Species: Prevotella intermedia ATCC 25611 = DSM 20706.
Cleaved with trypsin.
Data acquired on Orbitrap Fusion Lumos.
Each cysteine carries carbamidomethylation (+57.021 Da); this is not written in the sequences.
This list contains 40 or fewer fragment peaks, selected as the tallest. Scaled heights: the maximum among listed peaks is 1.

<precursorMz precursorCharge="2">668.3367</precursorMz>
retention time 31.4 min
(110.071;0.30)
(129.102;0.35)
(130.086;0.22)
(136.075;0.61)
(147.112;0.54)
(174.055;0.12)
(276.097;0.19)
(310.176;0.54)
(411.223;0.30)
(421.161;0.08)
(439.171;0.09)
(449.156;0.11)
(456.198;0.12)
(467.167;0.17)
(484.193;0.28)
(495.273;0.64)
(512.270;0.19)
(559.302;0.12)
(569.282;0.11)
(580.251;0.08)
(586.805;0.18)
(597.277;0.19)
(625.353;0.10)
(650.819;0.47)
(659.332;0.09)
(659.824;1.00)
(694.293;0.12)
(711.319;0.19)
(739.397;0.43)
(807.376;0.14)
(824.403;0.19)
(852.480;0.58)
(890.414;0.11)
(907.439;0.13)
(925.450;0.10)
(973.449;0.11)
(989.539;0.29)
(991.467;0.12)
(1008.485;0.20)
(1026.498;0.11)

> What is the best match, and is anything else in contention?
#1 W(diox)GAHLNLTTYK (good)

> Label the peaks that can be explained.
659.82  precursor-NH3^2+
495.27  y8^2+
136.08  Imm-Y
852.48  y7
147.11  y1
310.18  y2
739.40  y6
129.10  y1-H2O
110.07  Imm-H
411.22  y3
989.54  y8
484.19  b4
130.09  y1-NH3
1008.49  b9-H2O
512.27  y4
824.40  b7
276.10  b2
597.28  b5
711.32  b6
807.38  b7-NH3
907.44  b8-H2O
694.29  b6-NH3
456.20  a4
559.30  y10^2+
569.28  a5
1026.50  b9
625.35  y5
925.45  b8
659.33  precursor-H2O^2+